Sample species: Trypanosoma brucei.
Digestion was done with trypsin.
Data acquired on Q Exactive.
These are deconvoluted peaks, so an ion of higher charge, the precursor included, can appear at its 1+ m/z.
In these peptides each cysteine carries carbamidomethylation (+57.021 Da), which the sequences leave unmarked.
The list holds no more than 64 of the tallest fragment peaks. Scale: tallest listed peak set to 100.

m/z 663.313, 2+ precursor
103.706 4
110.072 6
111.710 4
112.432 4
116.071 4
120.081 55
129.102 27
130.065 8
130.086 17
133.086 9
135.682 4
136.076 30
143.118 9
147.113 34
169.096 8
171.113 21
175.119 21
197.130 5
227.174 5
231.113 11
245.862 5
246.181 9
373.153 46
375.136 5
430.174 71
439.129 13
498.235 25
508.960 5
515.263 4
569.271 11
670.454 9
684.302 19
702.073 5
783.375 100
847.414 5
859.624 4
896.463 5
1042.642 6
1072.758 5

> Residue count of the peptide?
Its length is 11 residues.

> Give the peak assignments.
120.081: F immonium | 129.102: y1-H2O | 130.086: y1-NH3 | 136.076: Y immonium | 143.118: internal GI-CO | 147.113: y1 | 171.113: internal GI | 231.113: a2 | 246.181: y2 | 373.153: b3 | 375.136: internal VDC | 430.174: b4 | 439.129: internal DCY | 569.271: y4 | 684.302: y5 | 783.375: y6 | 896.463: y7

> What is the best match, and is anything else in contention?
[Gln->pyro-Glu]-QFNGIVDCYVK (confidence 0.99)